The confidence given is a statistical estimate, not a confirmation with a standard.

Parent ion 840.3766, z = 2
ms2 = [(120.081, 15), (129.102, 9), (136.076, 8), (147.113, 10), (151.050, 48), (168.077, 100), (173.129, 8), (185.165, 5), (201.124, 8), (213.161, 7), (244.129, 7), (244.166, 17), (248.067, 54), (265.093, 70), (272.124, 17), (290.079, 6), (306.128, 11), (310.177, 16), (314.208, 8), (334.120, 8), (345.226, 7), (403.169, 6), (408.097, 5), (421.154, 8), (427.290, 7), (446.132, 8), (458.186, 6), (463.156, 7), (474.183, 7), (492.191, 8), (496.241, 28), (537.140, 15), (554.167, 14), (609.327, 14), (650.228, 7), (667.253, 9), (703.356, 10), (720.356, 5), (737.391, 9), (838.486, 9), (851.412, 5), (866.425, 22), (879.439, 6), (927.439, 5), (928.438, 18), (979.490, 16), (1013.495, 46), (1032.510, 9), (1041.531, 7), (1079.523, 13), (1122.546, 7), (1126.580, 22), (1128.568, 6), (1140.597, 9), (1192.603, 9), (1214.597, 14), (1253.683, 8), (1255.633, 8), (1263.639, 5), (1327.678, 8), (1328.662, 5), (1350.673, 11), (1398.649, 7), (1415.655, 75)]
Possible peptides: no reliable match
Precursor neutral mass: 1678.739 Da

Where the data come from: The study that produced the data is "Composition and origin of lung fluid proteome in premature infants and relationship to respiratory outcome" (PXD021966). The material is from Homo sapiens. Sample details: material: tracheal aspirate; clinical group: intubated premature infant with lung injury. Enzymatic digestion was performed using trypsin. Instrument: Q Exactive (fragmentation by HCD).